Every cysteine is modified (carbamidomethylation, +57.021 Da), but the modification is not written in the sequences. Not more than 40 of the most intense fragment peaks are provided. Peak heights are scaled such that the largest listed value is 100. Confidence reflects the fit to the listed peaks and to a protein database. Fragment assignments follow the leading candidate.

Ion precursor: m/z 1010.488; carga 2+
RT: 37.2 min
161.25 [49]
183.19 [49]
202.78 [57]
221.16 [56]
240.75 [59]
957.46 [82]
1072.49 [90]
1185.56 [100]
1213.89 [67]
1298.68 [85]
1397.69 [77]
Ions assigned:
y9 957.46
y10 1072.49
y11 1185.56
y12 1298.68
First choice: FCSDLVIIN[Deamidated]GPDSSPELR, probability 0.60

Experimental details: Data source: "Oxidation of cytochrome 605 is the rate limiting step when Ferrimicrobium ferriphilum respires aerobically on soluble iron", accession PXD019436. Derived from Ferrimicrobium acidiphilum DSM 19497. Sample conditions: strain: DSM 19497; material: cells. The digest was prepared with trypsin. Instrument used: Orbitrap Fusion. Fragmentation used: HCD.